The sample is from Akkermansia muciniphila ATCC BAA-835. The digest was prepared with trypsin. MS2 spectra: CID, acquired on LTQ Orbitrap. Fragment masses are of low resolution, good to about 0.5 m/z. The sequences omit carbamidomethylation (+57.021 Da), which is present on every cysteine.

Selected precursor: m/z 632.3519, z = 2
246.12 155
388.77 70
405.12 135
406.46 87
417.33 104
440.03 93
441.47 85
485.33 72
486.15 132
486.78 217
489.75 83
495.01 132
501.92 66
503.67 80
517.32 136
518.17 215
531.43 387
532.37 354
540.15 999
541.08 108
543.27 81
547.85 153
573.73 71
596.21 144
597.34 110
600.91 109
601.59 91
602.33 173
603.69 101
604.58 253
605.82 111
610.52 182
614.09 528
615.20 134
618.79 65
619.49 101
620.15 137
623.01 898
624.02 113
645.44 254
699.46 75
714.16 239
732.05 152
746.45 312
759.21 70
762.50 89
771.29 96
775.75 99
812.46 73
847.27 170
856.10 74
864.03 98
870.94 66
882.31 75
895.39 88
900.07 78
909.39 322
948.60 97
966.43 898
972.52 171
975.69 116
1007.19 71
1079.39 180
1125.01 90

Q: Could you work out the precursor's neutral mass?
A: The neutral mass is 1262.689 Da, from (m/z − 1.00728) × 2.

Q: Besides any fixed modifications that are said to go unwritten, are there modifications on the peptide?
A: Modifications to report: none.

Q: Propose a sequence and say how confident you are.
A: LAIGYTLDELR 0.99

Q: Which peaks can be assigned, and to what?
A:
  540.15 y9^2
  966.43 y8
  623.01 p-H2O^2
  531.43 y9-H2O^2
  909.39 y7
  746.45 y6
  645.44 y5
  518.17 b5
  1079.39 y9
  847.27 b8
  417.33 y3

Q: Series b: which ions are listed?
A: b5 and b8.